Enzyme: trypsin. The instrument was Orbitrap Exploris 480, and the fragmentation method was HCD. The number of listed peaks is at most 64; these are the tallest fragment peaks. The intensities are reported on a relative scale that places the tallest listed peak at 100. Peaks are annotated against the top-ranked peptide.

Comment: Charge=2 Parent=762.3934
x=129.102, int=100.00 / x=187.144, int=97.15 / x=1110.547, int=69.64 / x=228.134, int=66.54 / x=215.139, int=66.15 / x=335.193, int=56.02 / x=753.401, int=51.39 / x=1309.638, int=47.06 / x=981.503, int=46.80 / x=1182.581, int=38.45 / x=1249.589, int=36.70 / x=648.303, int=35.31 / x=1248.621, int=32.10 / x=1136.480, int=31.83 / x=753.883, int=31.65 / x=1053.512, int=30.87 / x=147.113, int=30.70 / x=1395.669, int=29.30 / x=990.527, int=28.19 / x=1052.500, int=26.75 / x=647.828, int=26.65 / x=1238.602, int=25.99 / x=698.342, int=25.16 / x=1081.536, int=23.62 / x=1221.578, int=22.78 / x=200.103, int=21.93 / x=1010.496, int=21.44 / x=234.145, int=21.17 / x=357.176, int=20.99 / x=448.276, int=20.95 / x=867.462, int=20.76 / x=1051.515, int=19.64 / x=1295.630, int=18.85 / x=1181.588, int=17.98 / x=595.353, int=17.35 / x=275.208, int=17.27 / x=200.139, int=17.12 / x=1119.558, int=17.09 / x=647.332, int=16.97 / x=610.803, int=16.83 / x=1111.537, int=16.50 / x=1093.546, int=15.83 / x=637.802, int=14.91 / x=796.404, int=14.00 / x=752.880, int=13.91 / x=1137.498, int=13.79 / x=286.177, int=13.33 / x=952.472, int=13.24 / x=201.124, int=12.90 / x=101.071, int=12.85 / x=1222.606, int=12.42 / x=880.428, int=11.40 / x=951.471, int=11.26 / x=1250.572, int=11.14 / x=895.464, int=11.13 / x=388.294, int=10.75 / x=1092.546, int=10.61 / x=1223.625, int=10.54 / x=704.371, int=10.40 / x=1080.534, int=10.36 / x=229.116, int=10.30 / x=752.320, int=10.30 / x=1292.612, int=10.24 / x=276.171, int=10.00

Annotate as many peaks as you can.
147.113 is y1 +K, 275.208 is y2 +K, 388.294 is y3 +L, 990.527 is y9, 1119.558 is y10 +E, 1248.621 is y11 +E, 1395.669 is y12 +F, 698.342 is y12^2, 276.171 is b2 +KF, 648.303 is b6, 1136.480 is b10, 1249.589 is b11 +L, 129.102 is y1-H2O, 1221.578 is a11, 753.883 is p-NH3^2

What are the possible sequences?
{"KFEEGGPFEDLKK": "98%"}
Further peaks fit a co-eluting peptide: TLAQENNGTFITSK (2+), giving 215.139 is b2, 234.145 is y2, 286.177 is b3, 335.193 is y3, 448.276 is y4, 867.462 is y8, 981.503 is y9, 1110.547 is y10, 1238.602 is y11, 1309.638 is y12